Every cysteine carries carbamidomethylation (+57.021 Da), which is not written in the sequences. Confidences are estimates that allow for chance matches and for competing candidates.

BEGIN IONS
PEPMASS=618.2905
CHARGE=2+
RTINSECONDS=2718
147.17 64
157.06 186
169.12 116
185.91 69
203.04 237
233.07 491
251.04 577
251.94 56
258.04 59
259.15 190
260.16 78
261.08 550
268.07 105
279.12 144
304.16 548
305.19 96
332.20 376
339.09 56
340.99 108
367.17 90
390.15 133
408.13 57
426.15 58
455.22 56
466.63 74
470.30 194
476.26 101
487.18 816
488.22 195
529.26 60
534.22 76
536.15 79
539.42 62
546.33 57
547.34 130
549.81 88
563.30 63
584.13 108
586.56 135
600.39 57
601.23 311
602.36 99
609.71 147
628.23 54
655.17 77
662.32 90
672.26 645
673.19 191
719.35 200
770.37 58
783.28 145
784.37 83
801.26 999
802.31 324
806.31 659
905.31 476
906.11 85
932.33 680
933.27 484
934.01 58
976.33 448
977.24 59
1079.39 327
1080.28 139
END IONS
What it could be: {"GVFMEANPNEK": 0.99}
Explained intensity: 51%
From protein: Pur operon repressor PurR (purR, D6GSN3)
Residues: 230-240
Protein's organism: Filifactor alocis
Observed mass: 1234.566 Da
Peak assignments: 147.17 (y1); 390.15 (y3); 487.18 (y4); 601.23 (y5); 672.26 (y6); 801.26 (y7); 932.33 (y8); 466.63 (y8²⁺); 1079.39 (y9); 157.06 (b2); 304.16 (b3); 258.04 (y2-H2O); 259.15 (y2-NH3); 584.13 (y5-NH3); 655.17 (y6-NH3); 783.28 (y7-H2O); 536.15 (a5); 488.22 (y4 M+1); 602.36 (y5 M+1); 673.19 (y6 M+1); 784.37 (y7-H2O M+1); 802.31 (y7 M+1); 933.27 (y8 M+1); 1080.28 (y9 M+1)

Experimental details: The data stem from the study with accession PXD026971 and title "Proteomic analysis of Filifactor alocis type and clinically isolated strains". The sample derives from Filifactor alocis. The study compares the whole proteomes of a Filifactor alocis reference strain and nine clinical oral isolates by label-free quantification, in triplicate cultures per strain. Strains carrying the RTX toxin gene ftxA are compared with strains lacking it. Recorded for this sample: material: cells; medium: fastidious anaerobe agar; time: 3 days; extract: tryptic digest (PreOmics iST). Proteins were subjected to digestion with trypsin. Measured on Orbitrap Fusion (HCD). Fragments were measured at unit resolution, so match them within 0.5 m/z.